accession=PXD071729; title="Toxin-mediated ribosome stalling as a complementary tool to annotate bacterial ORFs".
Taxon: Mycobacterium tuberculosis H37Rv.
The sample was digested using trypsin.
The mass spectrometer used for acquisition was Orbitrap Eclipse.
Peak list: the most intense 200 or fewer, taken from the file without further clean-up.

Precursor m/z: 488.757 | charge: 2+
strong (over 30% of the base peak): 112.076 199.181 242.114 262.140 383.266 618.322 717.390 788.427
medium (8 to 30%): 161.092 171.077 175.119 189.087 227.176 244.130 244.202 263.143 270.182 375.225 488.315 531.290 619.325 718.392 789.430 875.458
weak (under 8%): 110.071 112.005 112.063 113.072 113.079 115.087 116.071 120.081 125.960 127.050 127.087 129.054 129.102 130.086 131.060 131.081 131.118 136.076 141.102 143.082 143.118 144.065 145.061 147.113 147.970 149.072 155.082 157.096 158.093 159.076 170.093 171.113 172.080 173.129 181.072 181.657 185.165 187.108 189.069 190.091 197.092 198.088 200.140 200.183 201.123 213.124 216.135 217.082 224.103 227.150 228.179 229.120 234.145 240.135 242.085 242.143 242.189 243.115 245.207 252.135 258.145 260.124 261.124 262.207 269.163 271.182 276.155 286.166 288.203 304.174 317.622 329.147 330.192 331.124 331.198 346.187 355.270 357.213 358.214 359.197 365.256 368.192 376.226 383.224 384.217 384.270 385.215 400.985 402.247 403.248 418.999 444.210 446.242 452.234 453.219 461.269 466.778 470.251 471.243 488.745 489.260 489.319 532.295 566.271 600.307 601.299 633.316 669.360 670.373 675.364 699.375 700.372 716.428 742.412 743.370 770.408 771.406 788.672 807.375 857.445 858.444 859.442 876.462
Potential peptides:
* TSAVSENLR [99%]
Modified residues: none
Theoretical neutral mass: 975.4985 Da
Explained intensity: 45%
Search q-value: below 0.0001
From protein: Possible enoyl-CoA hydratase EchA21 (Enoyl hydrase) (Unsaturated acyl-CoA hydratase) (Crotonase) (echA21, P75019)
Protein's organism: Mycobacterium tuberculosis
Assigned peaks: y_1 (175.119) | y_2 (288.203) | y_3 (402.247) | y_4 (531.290) | y_5 (618.322) | y_6 (717.390) | y_7 (788.427) | y_8 (875.458) | b_2 (189.087) | b_3 (260.124) | b_4 (359.197) | y_1-NH3 (158.093) | y_3-NH3 (385.215) | y_5-H2O (600.307) | y_5-NH3 (601.299) | y_6-H2O (699.375) | y_8-H2O (857.445) | b_2-H2O (171.077) | b_3-H2O (242.114) | a_2 (161.092) | a_4 (331.198) | internal-SA-CO (131.081) | internal-AV-CO (143.118) | internal-SA (159.076) | internal-AV (171.113) | internal-VS (187.108) | internal-SE (217.082) | internal-SAV-H2O (240.135) | internal-SAV (258.145) | internal-SEN (331.124) | internal-SENL (444.210) | b_2-H2O 13C (172.080) | b_2 13C (190.091) | b_3-H2O 13C (243.115) | y_3 13C (403.248) | y_4 13C (532.295) | y_5 13C (619.325) | y_6 13C (718.392) | y_7 13C (789.430) | y_8-H2O 13C (858.444) | y_8-H2O 13C2 (859.442) | y_8 13C (876.462)